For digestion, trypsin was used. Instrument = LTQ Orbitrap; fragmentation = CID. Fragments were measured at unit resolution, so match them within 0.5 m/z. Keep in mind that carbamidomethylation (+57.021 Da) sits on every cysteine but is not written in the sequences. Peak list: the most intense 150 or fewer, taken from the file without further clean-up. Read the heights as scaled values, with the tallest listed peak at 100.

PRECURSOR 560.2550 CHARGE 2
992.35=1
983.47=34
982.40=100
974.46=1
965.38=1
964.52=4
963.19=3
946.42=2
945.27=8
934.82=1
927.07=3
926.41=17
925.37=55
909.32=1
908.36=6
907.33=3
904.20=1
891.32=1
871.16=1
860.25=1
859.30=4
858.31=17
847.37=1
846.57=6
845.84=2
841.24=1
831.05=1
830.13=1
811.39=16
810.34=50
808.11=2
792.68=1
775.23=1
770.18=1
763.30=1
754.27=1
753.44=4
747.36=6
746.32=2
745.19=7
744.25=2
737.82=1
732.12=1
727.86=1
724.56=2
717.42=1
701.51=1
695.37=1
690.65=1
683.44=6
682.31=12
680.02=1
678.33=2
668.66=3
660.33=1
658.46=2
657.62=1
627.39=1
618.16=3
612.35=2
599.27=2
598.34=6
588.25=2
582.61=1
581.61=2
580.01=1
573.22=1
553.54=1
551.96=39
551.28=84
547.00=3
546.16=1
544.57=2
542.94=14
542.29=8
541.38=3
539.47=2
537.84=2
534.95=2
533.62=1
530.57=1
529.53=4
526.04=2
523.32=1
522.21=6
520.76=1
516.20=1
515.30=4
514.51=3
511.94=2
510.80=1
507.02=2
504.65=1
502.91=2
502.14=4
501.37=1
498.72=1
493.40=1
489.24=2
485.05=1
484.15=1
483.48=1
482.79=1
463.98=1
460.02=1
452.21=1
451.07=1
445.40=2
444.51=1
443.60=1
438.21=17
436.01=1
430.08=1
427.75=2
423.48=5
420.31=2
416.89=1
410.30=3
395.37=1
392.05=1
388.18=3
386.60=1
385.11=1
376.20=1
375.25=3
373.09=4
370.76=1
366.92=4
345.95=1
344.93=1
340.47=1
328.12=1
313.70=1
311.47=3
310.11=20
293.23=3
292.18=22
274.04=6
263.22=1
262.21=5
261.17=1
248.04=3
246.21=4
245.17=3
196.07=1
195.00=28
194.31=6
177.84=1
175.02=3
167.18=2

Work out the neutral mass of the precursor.
1118.495 Da, where the mass equals 2 times (m/z − 1.00728).

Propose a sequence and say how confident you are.
1) HGDGACFISR, 0.99

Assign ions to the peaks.
175.02 y1 | 262.21 y2 | 375.25 y3 | 522.21 y4 | 682.31 y5 | 753.44 y6 | 810.34 y7 | 925.37 y8 | 982.40 y9 | 195.00 b2 | 310.11 b3 | 438.21 b5 | 745.19 b7 | 858.31 b8 | 945.27 b9 | 245.17 y2-NH3 | 907.33 y8-H2O | 908.36 y8-NH3 | 292.18 b3-H2O | 167.18 a2 | 551.28 prec-H2O^2 | 376.20 y3 M+1 | 523.32 y4 M+1 | 683.44 y5 M+1 | 746.32 b7 M+1 | 754.27 y6 M+1 | 811.39 y7 M+1 | 859.30 b8 M+1 | 909.32 y8-NH3 M+1 | 926.41 y8 M+1 | 946.42 b9 M+1 | 983.47 y9 M+1